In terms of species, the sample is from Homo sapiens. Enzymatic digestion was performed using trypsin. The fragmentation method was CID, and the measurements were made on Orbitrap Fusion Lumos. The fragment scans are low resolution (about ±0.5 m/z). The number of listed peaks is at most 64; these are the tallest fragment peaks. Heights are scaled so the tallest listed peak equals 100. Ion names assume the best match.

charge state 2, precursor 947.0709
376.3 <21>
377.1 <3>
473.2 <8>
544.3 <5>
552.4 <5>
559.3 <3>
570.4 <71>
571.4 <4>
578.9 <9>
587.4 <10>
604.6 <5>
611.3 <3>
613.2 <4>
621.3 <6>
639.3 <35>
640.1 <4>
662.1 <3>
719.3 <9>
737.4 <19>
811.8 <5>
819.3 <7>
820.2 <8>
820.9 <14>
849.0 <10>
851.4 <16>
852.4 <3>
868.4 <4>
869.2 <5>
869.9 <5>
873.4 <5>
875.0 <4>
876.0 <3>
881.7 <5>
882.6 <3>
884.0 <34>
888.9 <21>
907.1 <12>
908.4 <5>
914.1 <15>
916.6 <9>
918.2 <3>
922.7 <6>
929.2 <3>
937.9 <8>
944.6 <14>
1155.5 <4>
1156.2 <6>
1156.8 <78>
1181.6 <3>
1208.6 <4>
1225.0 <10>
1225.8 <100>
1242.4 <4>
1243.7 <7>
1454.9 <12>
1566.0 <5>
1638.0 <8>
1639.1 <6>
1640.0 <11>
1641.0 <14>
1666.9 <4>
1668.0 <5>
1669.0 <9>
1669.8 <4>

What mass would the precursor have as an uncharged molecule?
Taking the proton mass 1.00728 off the m/z and then multiplying by 2 gives 1892.127 Da.

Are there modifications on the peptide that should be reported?
Yes. On the peptide: a TMT 6/10/11-plex tag on the N-terminus, a TMT 6/10/11-plex tag on K1, a TMT 6/10/11-plex tag on K2, phosphorylation on S5 and a TMT 6/10/11-plex tag on K8.

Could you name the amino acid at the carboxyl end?
Lysine, K.

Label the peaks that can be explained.
y1: 376.3
y2: 473.2
y3: 570.4
y4: 737.4
b1: 587.4
b2: 944.6
b4: 1156.8
b4 2+: 578.9
y3-H2O: 552.4
y4-H3PO4: 639.3
y4-H2O: 719.3
y6-H3PO4: 851.4
y7-H3PO4: 1208.6
b5-H3PO4: 1225.8
b6-H3PO4 2+: 662.1
a1: 559.3
a2: 916.6
precursor-H2O 2+: 937.9
y1 iso1: 377.1
y3 iso1: 571.4
y4-H3PO4 iso1: 640.1

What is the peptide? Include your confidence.
[TMT6plex]-K[TMT6plex]K[TMT6plex]PDS[Phospho]PPK[TMT6plex]
Est. probability: 0.99